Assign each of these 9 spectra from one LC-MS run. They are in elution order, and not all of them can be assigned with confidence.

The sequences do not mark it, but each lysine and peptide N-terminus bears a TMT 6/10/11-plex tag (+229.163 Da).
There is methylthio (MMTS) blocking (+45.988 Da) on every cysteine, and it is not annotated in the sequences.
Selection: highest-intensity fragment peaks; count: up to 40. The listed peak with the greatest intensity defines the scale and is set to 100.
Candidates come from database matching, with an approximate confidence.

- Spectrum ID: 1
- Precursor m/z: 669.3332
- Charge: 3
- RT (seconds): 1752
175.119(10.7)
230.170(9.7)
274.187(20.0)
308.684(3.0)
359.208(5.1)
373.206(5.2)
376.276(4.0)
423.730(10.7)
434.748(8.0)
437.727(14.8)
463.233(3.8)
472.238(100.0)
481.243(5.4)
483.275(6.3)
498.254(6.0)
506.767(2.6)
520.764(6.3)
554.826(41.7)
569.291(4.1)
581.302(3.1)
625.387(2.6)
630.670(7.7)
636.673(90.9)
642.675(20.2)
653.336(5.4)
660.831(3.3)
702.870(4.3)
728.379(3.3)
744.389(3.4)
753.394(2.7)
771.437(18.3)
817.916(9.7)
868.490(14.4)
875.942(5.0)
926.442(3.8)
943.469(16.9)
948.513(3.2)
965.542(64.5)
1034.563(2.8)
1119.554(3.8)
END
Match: unidentified

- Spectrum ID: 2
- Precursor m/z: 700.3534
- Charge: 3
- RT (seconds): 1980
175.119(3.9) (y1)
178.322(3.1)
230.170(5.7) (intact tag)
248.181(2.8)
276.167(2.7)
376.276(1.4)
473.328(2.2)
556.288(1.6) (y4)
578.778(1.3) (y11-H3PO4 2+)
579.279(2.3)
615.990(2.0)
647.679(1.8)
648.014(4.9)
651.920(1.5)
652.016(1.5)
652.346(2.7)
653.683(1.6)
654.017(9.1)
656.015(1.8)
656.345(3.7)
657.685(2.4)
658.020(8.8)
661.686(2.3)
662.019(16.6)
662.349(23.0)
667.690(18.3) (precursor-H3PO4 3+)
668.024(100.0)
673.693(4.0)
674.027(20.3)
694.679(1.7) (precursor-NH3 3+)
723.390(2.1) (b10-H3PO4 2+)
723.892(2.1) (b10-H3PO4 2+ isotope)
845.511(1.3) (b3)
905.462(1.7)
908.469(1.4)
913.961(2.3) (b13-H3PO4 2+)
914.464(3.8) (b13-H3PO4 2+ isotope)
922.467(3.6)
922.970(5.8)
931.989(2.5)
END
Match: EKESGGSRSS(ph)FFSR (very low, 20%); EKES(ph)GGSRSSFFSR (very low, 15%); EKESGGS(ph)RSSFFSR (very low, 10%); EKESGGSRS(ph)SFFSR (very low, 10%); something else (low, 45%)

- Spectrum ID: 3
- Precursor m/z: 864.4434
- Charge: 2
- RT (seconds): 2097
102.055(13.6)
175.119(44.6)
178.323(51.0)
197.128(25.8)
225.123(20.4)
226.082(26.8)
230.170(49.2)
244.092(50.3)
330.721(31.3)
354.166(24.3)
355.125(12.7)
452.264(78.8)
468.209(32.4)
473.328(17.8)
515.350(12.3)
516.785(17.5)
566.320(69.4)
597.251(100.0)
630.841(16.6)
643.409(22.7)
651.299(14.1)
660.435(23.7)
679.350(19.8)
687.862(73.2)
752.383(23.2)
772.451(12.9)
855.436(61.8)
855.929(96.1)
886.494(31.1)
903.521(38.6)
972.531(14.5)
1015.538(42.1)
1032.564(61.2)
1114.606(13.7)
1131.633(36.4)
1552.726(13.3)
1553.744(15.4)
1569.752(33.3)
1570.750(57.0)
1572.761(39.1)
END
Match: none found

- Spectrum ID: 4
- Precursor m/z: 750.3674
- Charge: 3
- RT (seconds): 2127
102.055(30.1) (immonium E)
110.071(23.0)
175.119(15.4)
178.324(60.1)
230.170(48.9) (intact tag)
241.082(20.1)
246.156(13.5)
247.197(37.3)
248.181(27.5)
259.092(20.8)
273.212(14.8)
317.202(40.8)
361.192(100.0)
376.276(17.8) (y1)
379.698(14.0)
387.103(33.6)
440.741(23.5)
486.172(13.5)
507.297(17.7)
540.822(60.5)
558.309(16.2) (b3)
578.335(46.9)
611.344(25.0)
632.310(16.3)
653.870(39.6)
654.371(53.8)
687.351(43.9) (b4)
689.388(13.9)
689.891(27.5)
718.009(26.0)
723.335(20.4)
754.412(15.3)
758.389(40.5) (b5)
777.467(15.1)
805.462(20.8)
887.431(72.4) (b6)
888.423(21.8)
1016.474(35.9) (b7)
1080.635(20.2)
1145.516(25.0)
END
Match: QAEEAEEQANTYLS(ph)K (low, 50%); QAEEAEEQANTY(ph)LSK (very low, 10%); something else (low, 40%)

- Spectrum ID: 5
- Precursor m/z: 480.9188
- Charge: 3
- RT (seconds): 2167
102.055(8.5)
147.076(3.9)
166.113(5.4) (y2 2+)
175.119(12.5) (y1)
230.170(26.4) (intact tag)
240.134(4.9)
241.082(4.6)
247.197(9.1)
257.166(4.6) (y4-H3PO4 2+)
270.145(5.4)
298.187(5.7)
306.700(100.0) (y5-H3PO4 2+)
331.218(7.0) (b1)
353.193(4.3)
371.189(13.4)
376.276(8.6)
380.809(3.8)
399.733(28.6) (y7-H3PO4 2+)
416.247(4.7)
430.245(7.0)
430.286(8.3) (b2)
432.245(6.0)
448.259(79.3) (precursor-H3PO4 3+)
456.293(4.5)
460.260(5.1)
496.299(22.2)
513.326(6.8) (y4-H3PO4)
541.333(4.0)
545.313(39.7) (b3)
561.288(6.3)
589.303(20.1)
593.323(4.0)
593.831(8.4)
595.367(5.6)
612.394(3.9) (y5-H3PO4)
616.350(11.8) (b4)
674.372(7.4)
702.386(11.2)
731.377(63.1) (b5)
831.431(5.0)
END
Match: TVDADVLS(ph)RR (high, 98%)
Explained intensity: 67%
Source protein: BOS complex subunit NCLN (Ncln, Q8VCM8)

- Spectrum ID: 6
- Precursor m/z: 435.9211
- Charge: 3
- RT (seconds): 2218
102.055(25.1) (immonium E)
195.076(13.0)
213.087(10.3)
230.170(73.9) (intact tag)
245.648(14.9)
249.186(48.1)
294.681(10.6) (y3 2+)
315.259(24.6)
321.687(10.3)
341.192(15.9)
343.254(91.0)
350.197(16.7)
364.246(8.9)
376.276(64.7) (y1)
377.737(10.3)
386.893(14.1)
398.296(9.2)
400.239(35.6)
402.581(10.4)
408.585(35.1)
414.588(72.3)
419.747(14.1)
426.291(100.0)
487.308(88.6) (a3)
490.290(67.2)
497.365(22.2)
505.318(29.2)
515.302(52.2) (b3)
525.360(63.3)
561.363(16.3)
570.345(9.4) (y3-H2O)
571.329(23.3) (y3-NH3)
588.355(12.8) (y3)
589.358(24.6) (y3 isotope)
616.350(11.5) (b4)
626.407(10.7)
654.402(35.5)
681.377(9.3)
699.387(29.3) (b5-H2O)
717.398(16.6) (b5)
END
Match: VGETTPDK picked at isotope +1 (very low, 30%); SVAETVIAMR (very low, 10%); something else (low, 60%)

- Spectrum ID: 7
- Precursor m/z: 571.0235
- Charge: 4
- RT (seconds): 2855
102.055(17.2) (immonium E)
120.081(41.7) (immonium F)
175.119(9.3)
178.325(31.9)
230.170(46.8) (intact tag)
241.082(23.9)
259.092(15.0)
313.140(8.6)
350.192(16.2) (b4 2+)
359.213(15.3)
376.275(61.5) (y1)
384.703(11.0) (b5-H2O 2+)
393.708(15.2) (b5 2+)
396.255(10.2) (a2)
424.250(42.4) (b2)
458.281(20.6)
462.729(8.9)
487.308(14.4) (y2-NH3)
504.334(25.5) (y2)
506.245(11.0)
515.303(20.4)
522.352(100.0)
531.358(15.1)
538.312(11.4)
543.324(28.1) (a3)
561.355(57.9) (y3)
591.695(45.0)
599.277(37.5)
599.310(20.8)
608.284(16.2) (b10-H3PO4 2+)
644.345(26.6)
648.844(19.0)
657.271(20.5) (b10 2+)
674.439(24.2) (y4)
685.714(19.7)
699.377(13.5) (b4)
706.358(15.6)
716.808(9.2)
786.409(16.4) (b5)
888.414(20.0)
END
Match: GHFQSSS(ph)SEGFM(ox)LGQK (very low, 35%); GHFQSSSS(ph)EGFM(ox)LGQK (very low, 30%); GHFQSS(ph)SSEGFM(ox)LGQK (very low, 25%)

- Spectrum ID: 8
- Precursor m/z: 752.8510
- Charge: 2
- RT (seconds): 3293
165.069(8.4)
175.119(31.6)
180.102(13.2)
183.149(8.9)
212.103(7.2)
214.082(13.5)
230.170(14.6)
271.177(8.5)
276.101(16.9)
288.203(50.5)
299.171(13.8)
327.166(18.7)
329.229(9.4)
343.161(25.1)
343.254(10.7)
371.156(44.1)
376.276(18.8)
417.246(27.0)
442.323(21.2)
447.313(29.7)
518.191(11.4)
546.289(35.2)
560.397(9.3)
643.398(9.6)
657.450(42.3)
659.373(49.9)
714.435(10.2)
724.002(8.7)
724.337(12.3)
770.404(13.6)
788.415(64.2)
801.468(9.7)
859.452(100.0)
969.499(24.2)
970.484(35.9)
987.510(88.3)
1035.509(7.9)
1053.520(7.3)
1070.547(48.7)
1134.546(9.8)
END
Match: unidentified

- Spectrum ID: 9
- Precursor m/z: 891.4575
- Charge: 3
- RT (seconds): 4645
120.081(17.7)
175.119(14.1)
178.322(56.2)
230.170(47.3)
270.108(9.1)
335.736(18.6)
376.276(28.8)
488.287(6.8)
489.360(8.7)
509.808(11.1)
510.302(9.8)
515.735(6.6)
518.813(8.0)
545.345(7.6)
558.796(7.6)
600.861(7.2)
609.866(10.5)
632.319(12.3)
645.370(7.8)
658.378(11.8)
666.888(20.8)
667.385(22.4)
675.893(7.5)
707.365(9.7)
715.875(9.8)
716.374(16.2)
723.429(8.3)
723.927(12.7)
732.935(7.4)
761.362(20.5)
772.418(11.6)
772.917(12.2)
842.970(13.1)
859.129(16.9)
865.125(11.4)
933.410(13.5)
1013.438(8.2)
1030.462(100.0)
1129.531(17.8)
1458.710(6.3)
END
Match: unassigned

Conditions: Species sampled: Mus musculus. The sample: strain: C57BL/6J; material: quadriceps muscle; extract: TiO2 phosphopeptide enrichment (acetyl-lysine flow-through); sex: male; mixed groups: young, aged, aged + Corylin, pooled reference. The protease here was trypsin. The experiment used Orbitrap Fusion Lumos as its mass spectrometer.